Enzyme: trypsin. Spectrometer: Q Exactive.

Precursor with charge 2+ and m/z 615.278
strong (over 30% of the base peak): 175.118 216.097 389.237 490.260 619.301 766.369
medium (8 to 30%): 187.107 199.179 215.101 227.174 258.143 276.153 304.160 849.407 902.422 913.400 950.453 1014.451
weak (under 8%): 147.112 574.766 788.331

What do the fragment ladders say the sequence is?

The precursor at m/z 615.278 with charge 2+ has a neutral mass of 1228.541 Da.

y-ion ladder, read starting at the C-terminus, from H2O plus a proton (19.018):
y1 175.118: +156.100 = R
y2 304.160: +129.042 = E
y4 490.260: +186.100 = a gap, perhaps S + V
y5 619.301: +129.041 = E
y6 766.369: +147.068 = F
y7 913.400: +147.031 = M(+15.99)
y8 1014.451: +101.051 = T
Subtracting the last y ion from MH+: 215.10 = a gap, perhaps N + T, or Q + S

Reading, N- to C-terminus: {215.10}TM(+15.99)FE{186.100}ER (unresolved stretches are given as masses).

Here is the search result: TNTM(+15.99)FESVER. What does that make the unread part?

Gap 215.10 -> TN (215.091)
Gap 186.100 -> SV (186.100)
The peptide's calculated mass is 1228.539 Da.

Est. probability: 0.99
Interpreted peaks: [(175.12, "y1"), (187.11, "SV internal"), (216.10, "b2"), (304.16, "y2"), (490.26, "y4"), (619.30, "y5"), (766.37, "y6"), (849.41, "y7-CH4SO"), (913.40, "y7"), (950.45, "y8-CH4SO"), (1014.45, "y8")]